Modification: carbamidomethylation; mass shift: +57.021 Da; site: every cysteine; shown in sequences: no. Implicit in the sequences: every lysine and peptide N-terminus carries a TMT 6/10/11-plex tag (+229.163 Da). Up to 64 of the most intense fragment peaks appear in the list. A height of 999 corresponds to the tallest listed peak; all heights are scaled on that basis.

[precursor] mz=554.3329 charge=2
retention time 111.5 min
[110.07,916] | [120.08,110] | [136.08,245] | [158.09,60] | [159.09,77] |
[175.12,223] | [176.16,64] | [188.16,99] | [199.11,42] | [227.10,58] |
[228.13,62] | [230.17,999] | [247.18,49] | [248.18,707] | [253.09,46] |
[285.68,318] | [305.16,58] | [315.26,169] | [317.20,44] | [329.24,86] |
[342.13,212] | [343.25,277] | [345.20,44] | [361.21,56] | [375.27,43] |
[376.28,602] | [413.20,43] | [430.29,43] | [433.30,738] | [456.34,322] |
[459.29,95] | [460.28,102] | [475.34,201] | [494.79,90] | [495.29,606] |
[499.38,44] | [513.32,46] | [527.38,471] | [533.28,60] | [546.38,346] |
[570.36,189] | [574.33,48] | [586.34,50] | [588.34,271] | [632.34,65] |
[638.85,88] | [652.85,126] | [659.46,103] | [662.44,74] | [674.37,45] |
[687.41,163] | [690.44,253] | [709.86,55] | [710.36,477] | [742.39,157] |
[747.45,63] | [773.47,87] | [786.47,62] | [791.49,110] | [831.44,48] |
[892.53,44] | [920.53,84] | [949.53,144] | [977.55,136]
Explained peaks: 120.08 [imm(F)], 158.09 [y(1)-NH3], 175.12 [y(1)], 230.17 [whole tag], 305.16 [y(2)-NH3], 361.21 [b(1)], 460.28 [b(2)], 588.34 [b(3)], 687.41 [b(4)], 747.45 [y(6)], 786.47 [b(5)]
First choice: MVQVVFR
Estimated probability: 0.90
Mods: only the fixed ones
Formula: C48[13C]4H87N12[15N]O11S
Theoretical neutral mass: 1106.6473 Da
Precursor error: +3.5 ppm
Intensity explained: 18%
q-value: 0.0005
Order taken from the database: none
Another precursor seems to contribute: ILAYTEGLHGK, 3+, precursor 554.00. Ions: 376.28 [y(1)], 433.30 [y(2)], 456.34 [b(2)], 527.38 [b(3)], 570.36 [y(3)], 690.44 [b(4)], 791.49 [b(5)], 920.53 [b(6)], 977.55 [b(7)]

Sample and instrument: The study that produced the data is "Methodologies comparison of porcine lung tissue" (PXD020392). The sample derives from Sus scrofa domesticus. Digestion protease: trypsin. MS/MS on Orbitrap Fusion Lumos, fragmentation by HCD.